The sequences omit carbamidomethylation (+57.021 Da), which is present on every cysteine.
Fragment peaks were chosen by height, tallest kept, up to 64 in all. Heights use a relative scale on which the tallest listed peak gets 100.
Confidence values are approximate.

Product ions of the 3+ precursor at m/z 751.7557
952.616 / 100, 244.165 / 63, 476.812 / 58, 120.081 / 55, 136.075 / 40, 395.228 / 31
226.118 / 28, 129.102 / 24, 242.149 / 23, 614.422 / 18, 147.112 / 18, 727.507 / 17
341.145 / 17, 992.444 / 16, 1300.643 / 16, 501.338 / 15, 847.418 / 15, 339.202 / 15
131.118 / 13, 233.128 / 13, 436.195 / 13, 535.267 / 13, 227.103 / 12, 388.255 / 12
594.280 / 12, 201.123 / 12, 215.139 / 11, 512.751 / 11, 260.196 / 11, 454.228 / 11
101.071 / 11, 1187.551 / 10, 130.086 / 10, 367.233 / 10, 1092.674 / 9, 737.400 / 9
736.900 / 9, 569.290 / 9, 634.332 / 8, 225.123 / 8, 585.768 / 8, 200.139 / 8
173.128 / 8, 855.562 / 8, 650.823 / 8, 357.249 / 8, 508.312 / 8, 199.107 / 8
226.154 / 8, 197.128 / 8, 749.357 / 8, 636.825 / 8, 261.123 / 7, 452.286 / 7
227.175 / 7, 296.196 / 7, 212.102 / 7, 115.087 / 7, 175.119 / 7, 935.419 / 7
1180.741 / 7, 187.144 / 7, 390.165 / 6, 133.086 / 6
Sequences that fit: {"YPEDKITPENLPQILLQLK with an M+1 precursor": 0.90}
Mods: none
Chemical formula: C104H170N24O31
Residues whose order the peaks leave open: Y1-P2, D4-T7, P8-N10
Explained peaks: 101.071 (imm(Q)), 129.102 (y1-H2O+), 130.086 (y1-NH3+), 136.075 (imm(Y)), 147.112 (y1+), 187.144 (int IT-CO), 197.128 (int IT-H2O), 199.107 (int TP), 215.139 (int IT), 226.118 (int PQ), 227.103 (int PE), 227.175 (int IL), 233.128 (a2+), 242.149 (int QI), 260.196 (y2+), 261.123 (b2+), 339.202 (int LPQ), 341.145 (int PEN), 388.255 (y3+), 390.165 (b3+), 452.286 (int LPQI), 454.228 (int PENL), 476.812 (y8++), 501.338 (y4+), 585.768 (b10-NH3++), 594.280 (b10++), 614.422 (y5+), 650.823 (b11++), 727.507 (y6+), 847.418 (b7+), 855.562 (y7+), 952.616 (y8+), 1187.551 (b10+), 1300.643 (b11+)

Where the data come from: The sample was obtained from Homo sapiens. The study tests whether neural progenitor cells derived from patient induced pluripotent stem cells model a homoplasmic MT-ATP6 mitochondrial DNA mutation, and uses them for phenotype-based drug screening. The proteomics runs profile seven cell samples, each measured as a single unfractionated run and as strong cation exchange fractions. Conditions of this sample: method: strong cation exchange fractionation; extract: strong cation exchange peptide fraction; fraction: SCX fraction X. Proteins were subjected to digestion with trypsin. Spectra were acquired by HCD fragmentation.